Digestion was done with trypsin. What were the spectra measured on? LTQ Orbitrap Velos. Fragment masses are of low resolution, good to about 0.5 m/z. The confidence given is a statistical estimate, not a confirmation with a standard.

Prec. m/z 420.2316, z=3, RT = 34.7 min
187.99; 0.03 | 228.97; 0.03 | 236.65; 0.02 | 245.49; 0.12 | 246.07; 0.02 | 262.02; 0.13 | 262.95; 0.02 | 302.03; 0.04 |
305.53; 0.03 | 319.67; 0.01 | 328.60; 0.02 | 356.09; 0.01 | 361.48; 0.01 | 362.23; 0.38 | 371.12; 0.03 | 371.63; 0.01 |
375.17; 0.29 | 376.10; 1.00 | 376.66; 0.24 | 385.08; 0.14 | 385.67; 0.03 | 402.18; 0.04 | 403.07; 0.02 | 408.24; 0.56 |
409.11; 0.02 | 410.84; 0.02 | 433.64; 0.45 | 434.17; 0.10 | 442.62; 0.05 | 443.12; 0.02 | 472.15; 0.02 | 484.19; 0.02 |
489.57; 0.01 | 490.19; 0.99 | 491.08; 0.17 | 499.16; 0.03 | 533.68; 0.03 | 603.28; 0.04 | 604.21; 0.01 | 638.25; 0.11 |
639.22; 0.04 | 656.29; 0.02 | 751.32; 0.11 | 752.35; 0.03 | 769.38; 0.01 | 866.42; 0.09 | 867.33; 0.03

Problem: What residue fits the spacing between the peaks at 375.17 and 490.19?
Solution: Gap of 115.02 observed, consistent with residue mass 115.03 for aspartate (D).

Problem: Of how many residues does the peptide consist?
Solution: Residue count: 11.

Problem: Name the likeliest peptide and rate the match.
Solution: FINDLQANPVK 95%

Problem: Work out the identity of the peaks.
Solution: b4 490.19, b3 375.17, y7-17(2+) or y7-18(2+) 376.66, b4 13C 491.08, y7(2+) 385.08, y8-17(2+) or y8-18(2+) 434.17, y8-18 866.42, y8(2+) 442.62, b5 603.28, y8-18 13C 867.33, y2 246.07, b4-18 472.15, b5 13C 604.21

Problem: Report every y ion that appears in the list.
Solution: y2, y7 and y8.